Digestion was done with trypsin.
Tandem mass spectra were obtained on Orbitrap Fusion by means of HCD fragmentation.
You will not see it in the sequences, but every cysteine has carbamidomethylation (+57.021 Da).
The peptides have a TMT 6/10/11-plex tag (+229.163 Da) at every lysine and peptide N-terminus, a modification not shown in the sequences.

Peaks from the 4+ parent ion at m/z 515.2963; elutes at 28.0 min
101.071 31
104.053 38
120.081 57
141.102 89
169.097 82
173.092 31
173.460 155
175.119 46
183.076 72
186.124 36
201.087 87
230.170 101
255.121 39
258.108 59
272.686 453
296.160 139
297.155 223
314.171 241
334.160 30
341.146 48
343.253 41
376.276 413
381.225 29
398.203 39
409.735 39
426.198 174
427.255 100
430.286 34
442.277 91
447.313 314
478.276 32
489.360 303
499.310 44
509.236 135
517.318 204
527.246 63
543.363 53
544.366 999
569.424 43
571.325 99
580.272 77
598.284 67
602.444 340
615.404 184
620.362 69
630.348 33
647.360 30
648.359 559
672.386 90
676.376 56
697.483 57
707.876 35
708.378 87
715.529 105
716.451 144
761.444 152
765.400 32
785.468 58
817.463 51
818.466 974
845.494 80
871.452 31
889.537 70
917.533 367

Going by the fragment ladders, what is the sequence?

With a charge of 4+, the precursor at m/z 515.2963 amounts to 2057.156 Da as a neutral molecule.

Series: y; read from: C-terminus; start: water plus a proton (19.018):
y1 376.276: +357.258 = K(+229.16)
y2 447.313: +71.037 = A
y3 544.366: +97.053 = P
y4 615.404: +71.038 = A
y5 716.451: +101.047 = T
y6 845.494: +129.043 = E
Taking the last y ion from MH+ leaves 1212.67 = residues left unassigned

Stepping through the b ions from the N-terminus, beginning from a proton (1.007):
b1 343.253: +342.246 = L/I with the terminal +229.16
b2 430.286: +87.033 = S
b3 517.318: +87.032 = S
b4 648.359: +131.041 = M
b5 761.444: +113.085 = L/I
b6 818.466: +57.022 = G
b7 917.533: +99.067 = V

The complement of y 845.494 lies 296.14 from b 917.533: residues left unassigned

Putting the steps together: LSSMLGV{296.14}ETAPAK. This is not a full sequence. Any L could be I.

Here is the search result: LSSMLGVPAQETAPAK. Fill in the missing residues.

The gap of 296.14 is PAQ, calculated 296.148.
Peptide mass: 2057.160 Da (calculated).

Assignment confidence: confident, 99%
Peaks accounted for:
mz,ion
544.37,y_3
818.47,b_6
648.36,b_4
272.69,y_3(2+)
376.28,y_1
917.53,b_7
447.31,y_2
297.16,internal PAQ
517.32,b_3
615.40,y_4
426.20,internal PAQE
761.44,b_5
716.45,y_5
230.17,whole tag
571.33,y_9(2+)
141.10,internal PA-28
169.10,internal PA
845.49,y_6
889.54,a_7
620.36,a_4
598.28,internal PAQETA
527.25,internal PAQET
258.11,internal QE
499.31,b_3-18
343.25,b_1
104.05,imm. M
430.29,b_2
630.35,b_4-18
478.28,y_7-18(2+)
101.07,imm. Q
173.09,internal TA